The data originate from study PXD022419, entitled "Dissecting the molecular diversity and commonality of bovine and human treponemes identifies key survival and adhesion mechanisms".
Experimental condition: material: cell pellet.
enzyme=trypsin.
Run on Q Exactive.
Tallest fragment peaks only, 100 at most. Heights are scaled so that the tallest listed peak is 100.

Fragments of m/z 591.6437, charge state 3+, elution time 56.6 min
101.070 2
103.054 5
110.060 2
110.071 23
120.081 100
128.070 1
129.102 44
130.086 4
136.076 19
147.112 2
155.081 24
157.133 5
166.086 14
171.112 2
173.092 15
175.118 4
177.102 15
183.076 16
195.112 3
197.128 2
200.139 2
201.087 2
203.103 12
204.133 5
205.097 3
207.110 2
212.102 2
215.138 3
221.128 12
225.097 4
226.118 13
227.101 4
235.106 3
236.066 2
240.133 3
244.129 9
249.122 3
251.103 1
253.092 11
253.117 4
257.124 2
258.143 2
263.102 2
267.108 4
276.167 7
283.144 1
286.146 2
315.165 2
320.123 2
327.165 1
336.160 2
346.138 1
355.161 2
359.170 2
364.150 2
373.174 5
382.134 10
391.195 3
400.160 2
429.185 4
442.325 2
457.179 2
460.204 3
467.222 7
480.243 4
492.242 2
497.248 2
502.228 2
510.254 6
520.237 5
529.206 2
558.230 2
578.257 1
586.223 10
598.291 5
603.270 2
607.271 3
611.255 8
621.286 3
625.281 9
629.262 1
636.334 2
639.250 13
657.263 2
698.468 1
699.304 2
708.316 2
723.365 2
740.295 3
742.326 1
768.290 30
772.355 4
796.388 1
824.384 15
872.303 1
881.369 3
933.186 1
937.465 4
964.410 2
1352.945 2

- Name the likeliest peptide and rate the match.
  1. REPNTPEILSGVFEGK (99%)

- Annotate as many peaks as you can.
  120.08  imm F
129.10  y1-H2O
130.09  y1-NH3
147.11  y1
204.13  y2
226.12  SGV-H2O internal
240.13  LSG-H2O internal
244.13  SGV internal
249.12  b4 2+
258.14  LSG internal
286.15  b2
315.17  y3-H2O
391.20  SGVF internal
480.24  y4
497.25  b4
598.29  b5
636.33  y6
723.37  y7
796.39  a7
824.38  b7
937.47  b8

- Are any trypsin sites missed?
  Count: 1. Location: after R1.

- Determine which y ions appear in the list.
  y1, y2, y4, y6 and y7.